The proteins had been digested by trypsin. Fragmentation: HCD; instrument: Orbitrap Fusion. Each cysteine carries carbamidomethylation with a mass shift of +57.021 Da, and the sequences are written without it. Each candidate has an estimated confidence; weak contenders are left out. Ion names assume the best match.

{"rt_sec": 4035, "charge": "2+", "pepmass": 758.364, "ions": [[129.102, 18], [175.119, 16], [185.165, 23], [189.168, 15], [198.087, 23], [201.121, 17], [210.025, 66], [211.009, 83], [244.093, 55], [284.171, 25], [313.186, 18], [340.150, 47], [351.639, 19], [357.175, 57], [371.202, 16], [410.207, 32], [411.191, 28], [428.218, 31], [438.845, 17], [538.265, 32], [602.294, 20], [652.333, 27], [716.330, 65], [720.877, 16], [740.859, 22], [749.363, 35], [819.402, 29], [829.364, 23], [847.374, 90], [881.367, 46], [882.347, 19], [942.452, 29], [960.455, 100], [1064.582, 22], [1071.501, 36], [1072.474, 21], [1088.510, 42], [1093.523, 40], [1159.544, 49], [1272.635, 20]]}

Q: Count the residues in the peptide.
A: 14 amino acid residues.

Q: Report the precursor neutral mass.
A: M = (m/z − 1.00728) × 2 = 1514.713 Da.

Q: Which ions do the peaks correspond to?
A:
284.171 y2
371.202 y3
602.294 y6
716.330 y7
847.374 y8
960.455 y9
1159.544 y11
1272.635 y12
244.093 b2
357.175 b3
428.218 b4
1088.510 b10
129.102 y1-H2O
829.364 y8-H2O
942.452 y9-H2O
1071.501 y10-NH3
340.150 b3-NH3
410.207 b4-H2O
411.191 b4-NH3
538.265 b5-H2O
652.333 b6-NH3
749.363 p-H2O^2
313.186 internal-LAQ

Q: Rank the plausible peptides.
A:
- QDLAQLMNSSGSHK [99%]

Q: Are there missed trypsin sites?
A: There are none.

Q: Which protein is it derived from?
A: COP9 signalosome complex subunit 4 (COPS4, Q9BT78), residues 7 to 20.